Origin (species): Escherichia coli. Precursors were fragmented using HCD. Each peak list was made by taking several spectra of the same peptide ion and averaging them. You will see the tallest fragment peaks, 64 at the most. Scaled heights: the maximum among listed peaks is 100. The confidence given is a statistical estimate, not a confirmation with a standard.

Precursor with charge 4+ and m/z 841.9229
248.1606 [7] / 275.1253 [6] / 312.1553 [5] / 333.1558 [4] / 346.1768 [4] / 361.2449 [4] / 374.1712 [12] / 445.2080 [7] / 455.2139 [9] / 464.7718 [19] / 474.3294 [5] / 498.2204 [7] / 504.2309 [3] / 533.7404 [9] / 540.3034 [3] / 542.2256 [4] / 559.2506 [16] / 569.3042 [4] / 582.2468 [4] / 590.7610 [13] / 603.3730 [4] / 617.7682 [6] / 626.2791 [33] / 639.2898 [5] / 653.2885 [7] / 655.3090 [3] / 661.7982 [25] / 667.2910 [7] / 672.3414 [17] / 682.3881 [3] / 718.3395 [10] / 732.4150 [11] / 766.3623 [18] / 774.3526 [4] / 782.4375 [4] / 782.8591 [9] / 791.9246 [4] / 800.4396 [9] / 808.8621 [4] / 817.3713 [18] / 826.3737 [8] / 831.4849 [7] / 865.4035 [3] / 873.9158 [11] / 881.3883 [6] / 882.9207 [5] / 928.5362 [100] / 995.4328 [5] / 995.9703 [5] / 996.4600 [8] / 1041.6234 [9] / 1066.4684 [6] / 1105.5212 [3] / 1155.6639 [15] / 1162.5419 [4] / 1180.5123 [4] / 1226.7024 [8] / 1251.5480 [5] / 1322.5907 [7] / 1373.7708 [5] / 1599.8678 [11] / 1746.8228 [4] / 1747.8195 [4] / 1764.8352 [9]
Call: HHQTYVN[Deamidated]NANAALESLPEFAN[Deamidated]LPVEELITK (80%); else HHQTYVNN[Deamidated]ANAALESLPEFAN[Deamidated]LPVEELITK (20%)
Protein: Superoxide dismutase [Mn] (sodA, P00448) | Species: Escherichia coli
Annotated peaks, assuming the first: y8 = 928.5362; b11++ = 626.2791; b12++ = 661.7982; y8++ = 464.7718; b15-H2O++ = 817.3713; b6 = 766.3623; b10++ = 590.7610; int(PEF) = 374.1712; b16-H2O++ = 873.9158; y6 = 732.4150; b13++ = 718.3395; int(PVEE) = 455.2139; b9++ = 533.7404; y9 = 1041.6234; b14++ = 782.8591; b16 = 1764.8352; b15++ = 826.3737; b18++ M+1 = 996.4600; y2 = 248.1606; b12 = 1322.5907; b5 = 667.2910; y7 = 831.4849; b12-NH3++ = 653.2885; b8++ = 498.2204; int(PEFA) = 445.2080; b2 = 275.1253; b7 = 881.3883; b9 = 1066.4684; b11-NH3++ = 617.7682; b18++ = 995.9703; b8 = 995.4328; b16++ = 882.9207; y4 = 474.3294; b11 = 1251.5480; y5 = 603.3730; b16-NH3 = 1747.8195; y3 = 361.2449; b10-NH3++ = 582.2468; b21++ = 1162.5419; b14-NH3++ = 774.3526; y14-H2O++ = 791.9246; b16-H2O = 1746.8228; b10 = 1180.5123; b4 = 504.2309